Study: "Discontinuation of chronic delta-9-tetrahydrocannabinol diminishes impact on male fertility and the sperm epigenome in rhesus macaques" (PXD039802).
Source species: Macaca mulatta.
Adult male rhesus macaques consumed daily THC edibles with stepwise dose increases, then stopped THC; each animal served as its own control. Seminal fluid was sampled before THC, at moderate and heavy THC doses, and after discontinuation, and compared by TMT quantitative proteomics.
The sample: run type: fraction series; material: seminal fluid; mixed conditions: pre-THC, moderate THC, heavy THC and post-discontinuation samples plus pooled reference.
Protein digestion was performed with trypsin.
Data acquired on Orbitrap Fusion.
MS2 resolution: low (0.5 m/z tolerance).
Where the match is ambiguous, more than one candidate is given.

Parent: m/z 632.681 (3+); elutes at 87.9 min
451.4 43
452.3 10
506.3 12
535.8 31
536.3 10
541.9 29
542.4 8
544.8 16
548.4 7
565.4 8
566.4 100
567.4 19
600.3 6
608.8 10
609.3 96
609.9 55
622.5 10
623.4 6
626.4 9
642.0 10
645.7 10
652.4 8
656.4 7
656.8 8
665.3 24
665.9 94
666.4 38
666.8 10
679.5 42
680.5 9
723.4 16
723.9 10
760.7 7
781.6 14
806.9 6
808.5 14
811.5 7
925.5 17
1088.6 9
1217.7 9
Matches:
1. [+304.2071]-FSIEGSYQ[+0.9840]LDK[+304.2071] 98%
Explained intensity: 62%
Bonds covered: 7 of 10
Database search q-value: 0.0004
Neutral mass: 1895.021 Da
Order taken from the database: F1-I3, G5-S6
Explained peaks:
y2	566.4
b8++	609.3
b9++	665.9
y1	451.4
y3 or y9++	679.5
b7-H2O++	535.8
y2 M+1	567.4
b6	925.5
b7++	544.8
b4	781.6
y4	808.5
b7	1088.6
b8	1217.7
b9-H2O++	656.8
b3	652.4
y2-H2O	548.4
b8-H2O++	600.3